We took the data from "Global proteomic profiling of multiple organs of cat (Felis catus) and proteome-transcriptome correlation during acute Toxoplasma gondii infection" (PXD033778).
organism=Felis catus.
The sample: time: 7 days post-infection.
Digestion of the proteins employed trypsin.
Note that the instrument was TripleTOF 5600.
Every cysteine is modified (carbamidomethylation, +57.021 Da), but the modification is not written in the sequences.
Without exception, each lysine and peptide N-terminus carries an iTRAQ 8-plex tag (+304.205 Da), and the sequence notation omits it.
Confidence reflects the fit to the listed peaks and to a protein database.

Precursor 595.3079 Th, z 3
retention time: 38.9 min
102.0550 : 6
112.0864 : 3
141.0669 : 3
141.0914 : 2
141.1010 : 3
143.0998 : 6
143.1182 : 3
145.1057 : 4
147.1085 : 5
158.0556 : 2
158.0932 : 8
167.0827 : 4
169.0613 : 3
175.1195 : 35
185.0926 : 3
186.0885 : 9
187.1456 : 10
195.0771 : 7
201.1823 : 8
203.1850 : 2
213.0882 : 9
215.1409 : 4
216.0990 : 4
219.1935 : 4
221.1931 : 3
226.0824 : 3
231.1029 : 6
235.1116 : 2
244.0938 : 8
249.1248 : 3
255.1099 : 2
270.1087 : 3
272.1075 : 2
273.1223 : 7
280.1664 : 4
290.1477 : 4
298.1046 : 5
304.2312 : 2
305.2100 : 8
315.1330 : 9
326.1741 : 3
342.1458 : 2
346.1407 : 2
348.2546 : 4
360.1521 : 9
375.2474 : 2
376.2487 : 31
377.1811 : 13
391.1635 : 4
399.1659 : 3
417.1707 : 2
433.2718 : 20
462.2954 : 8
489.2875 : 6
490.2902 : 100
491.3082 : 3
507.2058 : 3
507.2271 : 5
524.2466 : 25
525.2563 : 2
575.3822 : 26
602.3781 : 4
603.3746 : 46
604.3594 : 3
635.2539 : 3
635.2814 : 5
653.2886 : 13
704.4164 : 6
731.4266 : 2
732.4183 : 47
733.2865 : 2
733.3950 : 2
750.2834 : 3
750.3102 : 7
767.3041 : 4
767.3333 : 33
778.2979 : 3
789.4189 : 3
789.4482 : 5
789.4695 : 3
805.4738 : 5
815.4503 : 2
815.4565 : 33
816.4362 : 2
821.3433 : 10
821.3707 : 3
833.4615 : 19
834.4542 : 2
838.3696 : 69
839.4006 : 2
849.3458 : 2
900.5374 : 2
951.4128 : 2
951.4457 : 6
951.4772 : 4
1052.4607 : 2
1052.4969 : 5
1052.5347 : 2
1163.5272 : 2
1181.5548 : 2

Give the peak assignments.
175.1195 = y1, 290.1477 = y2, 377.1811 = y3, 524.2466 = y4, 653.2886 = y5, 767.3333 = y6, 838.3696 = y7, 951.4457 = y8, 1052.4969 = y9, 1181.5548 = y10, 376.2487 = b1, 433.2718 = b2, 490.2902 = b3, 603.3746 = b4, 732.4183 = b5, 833.4615 = b6, 158.0932 = y1-NH3, 273.1223 = y2-NH3, 360.1521 = y3-NH3, 507.2271 = y4-NH3, 635.2814 = y5-H2O, 750.3102 = y6-NH3, 821.3433 = y7-NH3, 1163.5272 = y10-H2O, 815.4565 = b6-H2O, 348.2546 = a1, 462.2954 = a3, 575.3822 = a4, 805.4738 = a6, 186.0885 = internal AN, 187.1456 = internal TI-CO, 215.1409 = internal TI, 216.0990 = internal NE-CO, 226.0824 = internal NE-H2O, 244.0938 = internal NE, 391.1635 = internal NEF, 102.0550 = E immonium, 112.0864 = R-NH3 immonium, 305.2100 = intact tag

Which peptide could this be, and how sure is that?
AGGIETIANEFSDR (99%)

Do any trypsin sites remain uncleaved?
None present.

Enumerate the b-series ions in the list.
b1, b2, b3, b4, b5 and b6.